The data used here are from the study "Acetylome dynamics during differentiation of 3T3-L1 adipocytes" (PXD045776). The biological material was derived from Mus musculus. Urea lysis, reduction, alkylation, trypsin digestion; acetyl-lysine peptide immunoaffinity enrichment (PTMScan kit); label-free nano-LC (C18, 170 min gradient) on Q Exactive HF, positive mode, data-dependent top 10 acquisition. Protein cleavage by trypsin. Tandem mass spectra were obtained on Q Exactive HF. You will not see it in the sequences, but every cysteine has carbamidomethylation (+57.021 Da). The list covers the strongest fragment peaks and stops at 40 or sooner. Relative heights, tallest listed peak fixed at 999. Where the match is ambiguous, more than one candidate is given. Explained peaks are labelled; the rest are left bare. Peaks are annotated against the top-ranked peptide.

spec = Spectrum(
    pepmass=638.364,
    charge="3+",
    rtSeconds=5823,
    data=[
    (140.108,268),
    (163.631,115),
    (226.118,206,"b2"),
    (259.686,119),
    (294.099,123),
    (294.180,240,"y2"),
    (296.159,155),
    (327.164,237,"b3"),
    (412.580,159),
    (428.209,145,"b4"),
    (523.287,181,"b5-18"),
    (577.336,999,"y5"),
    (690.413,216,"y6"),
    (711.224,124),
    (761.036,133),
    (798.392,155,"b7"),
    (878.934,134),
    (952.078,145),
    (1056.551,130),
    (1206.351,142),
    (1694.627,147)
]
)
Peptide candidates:
  PQTTLEQLQK(prop)LPSVFK, probability 40%
  something else, probability 60%
Observed mass: 1912.070 Da